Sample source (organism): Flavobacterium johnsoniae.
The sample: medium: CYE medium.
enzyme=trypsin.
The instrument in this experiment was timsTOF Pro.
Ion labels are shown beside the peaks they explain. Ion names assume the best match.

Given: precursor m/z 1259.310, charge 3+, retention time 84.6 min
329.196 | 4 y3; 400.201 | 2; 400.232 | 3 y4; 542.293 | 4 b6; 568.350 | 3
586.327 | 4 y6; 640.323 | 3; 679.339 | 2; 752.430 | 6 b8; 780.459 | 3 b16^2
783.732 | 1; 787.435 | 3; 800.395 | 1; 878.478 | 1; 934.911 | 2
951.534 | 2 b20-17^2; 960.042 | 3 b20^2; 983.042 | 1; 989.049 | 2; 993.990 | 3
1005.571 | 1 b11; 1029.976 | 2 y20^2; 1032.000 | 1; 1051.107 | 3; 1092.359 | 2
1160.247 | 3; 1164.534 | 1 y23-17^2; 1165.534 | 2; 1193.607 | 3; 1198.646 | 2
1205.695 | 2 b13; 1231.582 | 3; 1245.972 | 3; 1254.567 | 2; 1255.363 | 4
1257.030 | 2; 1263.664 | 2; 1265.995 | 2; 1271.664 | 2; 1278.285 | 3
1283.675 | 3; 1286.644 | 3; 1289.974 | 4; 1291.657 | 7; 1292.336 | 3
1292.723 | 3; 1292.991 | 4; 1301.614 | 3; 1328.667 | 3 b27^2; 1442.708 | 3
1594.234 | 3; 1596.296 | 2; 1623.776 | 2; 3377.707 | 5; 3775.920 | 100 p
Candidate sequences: {"GKADGIPIPGVTVLIQGTSNGTTTDFDGNYSISVAPGR": "strong"}
Monoisotopic mass: 3774.9064 Da
Protein match: TonB-linked outer membrane protein, SusC/RagA family (SAMN05444388_102376, A0A1M5J463)
Location: 30-67
Observed mass: 3774.908 Da
Order taken from the database: G1-I6, P7-I8, P9-V11, T12-V13, L14-Q16, G17-T18, S19-N20, G21-D27, G28-I32, S33-V34, P36-R38